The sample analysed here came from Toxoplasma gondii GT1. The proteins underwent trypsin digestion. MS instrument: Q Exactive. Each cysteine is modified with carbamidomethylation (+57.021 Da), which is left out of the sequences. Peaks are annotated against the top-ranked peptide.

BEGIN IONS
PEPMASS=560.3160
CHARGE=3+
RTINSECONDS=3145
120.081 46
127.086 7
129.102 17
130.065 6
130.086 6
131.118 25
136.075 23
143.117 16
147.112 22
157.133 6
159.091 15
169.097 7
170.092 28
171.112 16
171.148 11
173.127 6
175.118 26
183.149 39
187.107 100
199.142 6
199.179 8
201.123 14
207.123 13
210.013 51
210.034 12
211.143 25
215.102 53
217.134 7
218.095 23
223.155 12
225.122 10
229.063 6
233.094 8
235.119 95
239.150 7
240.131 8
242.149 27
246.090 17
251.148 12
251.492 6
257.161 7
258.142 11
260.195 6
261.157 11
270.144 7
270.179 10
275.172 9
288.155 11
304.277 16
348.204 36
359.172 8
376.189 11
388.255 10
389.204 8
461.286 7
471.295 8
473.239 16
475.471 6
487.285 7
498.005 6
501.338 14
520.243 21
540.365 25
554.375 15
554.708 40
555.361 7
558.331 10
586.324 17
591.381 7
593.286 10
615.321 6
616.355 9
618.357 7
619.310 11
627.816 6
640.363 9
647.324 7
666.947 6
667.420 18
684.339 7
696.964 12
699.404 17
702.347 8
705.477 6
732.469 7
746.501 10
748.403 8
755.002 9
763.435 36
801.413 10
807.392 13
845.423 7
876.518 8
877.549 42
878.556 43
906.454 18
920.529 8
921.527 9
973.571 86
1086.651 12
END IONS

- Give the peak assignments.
  120.081 imm F, 129.102 y1-18, 130.086 y1-17, 147.112 y1, 218.095 a2, 229.063 b2-17, 246.090 b2, 257.161 y2-18, 258.142 y2-17, 275.172 y2, 348.204 int(IPH), 359.172 b3, 376.189 int(IFD), 388.255 y3, 461.286 int(IPHI), 471.295 int(IPIF), 473.239 int(PIFD), 487.285 y8(2+), 501.338 y4, 586.324 int(PIFDL), 593.286 b5, 699.404 int(PIFDLL), 763.435 y6, 876.518 y7, 973.571 y8, 1086.651 y9

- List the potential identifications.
  #1 NMIPHIPIFDLLQK [near certain]

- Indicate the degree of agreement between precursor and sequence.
  Error in ppm: -0.9 (calculated m/z 560.3165).

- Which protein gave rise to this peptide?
  Putative ubiquitin specific protease 39 isoform 2 (TGGT1_294360, A0A125YRG4), residues 359 to 372.

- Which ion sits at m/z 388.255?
  mz=388.255; ion=y3; description=the last 3 residues (LQK), charge 1+